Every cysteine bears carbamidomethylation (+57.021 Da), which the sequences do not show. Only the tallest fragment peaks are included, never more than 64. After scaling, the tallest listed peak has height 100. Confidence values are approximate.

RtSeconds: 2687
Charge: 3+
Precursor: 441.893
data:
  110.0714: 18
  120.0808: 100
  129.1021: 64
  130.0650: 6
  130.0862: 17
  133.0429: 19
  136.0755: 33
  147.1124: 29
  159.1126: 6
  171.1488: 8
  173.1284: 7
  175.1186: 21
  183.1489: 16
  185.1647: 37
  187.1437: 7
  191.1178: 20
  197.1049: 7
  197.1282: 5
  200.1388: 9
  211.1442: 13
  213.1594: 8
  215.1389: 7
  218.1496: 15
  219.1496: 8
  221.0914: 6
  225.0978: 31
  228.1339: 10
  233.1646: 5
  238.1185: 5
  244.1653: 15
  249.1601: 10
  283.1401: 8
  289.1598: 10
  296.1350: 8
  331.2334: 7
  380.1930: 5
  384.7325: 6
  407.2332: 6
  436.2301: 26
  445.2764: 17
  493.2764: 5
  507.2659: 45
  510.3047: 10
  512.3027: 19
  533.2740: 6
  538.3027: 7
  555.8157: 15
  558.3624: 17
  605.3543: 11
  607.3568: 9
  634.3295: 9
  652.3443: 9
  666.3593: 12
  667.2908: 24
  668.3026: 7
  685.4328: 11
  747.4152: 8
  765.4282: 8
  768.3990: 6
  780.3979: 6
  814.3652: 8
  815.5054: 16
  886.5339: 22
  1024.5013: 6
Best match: NGKPLFCAFNR
Assignment confidence: very high
Mods: only the fixed ones
Molecular formula: C59H90N18O15S
Monoisotopic mass: 1322.6554 Da
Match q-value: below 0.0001
From protein: Inositol 2-dehydrogenase (100120331, A0A7M7HEE9)
Residues: 160-170
Precursor neutral mass: 1322.657 Da
Order not shown by the fragments: N1-K3, P4-L5
Fragment assignments: immonium F = 120.08, immonium C(cam) = 133.04, y1 = 175.12, b3-17 = 283.14, y2 = 289.16, b4-17 = 380.19, y3 = 436.23, b5-17 = 493.28, y4 = 507.27, b5 = 510.30, y5 = 667.29, y6 = 814.37, y8 = 1024.50
Probably co-isolated: LVSHAGSLINLAK [z=3] - y1 = 147.11, b2 = 213.16, y2 = 218.15, y3 = 331.23, y4 = 445.28, y5 = 558.36, b7 = 652.34, b8 = 765.43, y9 = 886.53

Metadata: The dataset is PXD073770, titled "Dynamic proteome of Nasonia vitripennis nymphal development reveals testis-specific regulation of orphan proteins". Sample organism: Nasonia vitripennis. Digestion enzyme: trypsin. MS instrument: Q Exactive HF.